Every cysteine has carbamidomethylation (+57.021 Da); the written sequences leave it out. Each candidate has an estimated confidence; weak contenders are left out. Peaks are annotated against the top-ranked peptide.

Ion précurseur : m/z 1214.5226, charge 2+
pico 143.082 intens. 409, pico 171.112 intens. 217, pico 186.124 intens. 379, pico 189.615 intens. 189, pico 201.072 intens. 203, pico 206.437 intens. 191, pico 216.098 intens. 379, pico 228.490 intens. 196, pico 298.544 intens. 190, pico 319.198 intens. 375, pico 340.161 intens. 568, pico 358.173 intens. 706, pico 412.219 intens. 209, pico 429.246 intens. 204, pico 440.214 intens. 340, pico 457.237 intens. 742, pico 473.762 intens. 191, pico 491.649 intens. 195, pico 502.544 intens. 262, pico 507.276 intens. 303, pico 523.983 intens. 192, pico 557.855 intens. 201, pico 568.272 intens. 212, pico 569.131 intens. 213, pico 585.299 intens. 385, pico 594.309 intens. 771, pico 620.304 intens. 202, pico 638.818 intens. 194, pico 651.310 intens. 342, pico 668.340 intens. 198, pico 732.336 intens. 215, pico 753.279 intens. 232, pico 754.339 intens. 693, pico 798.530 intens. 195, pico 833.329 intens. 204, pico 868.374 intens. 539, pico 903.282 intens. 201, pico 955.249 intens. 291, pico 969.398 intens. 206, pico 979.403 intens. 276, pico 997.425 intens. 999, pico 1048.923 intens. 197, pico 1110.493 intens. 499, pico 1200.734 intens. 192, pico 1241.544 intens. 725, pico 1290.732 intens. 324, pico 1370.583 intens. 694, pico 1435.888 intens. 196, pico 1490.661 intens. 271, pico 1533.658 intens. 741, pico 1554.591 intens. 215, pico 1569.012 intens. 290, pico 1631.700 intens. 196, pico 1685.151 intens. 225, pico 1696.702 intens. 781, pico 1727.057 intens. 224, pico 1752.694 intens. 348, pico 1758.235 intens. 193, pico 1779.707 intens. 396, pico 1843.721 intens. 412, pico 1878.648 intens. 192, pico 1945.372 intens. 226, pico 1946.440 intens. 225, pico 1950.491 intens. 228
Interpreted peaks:
ion	m/z
b2	143.08
internal-TN	216.10
y3	319.20
b4-H2O	340.16
b4	358.17
a5	429.25
b5-NH3	440.21
b5	457.24
y5	507.28
b6-NH3	568.27
b6	585.30
y6	594.31
b7-CH4SO	668.34
b7	732.34
y7	754.34
y8	868.37
y9-H2O	979.40
y9	997.43
y10	1110.49
y11	1241.54
y12	1370.58
y13	1533.66
y14	1696.70
y15	1843.72
Top hit: AATNVQM[+15.9949]YYEMIENCSSTTAK
Probability: 99%
Next best: none
Modified residues: oxidation on M7
Chemical formula: C100H158N26O38S3
Calculated mass: 2427.0392 Da
Explained intensity: 57%
Bond coverage: 15 of 20
Source protein: Prosaposin receptor GPR37 (GPR37, O15354)
Species: Homo sapiens

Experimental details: Sample source (organism): Homo sapiens. Conditions of this sample: clinical group: histologically normal; time: adult; material: retina; extract: basic reversed-phase peptide fractionation; method: basic reversed-phase fractionation, LTQ Orbitrap Elite; fraction: 14. The proteins underwent trypsin digestion. Frag. method: HCD.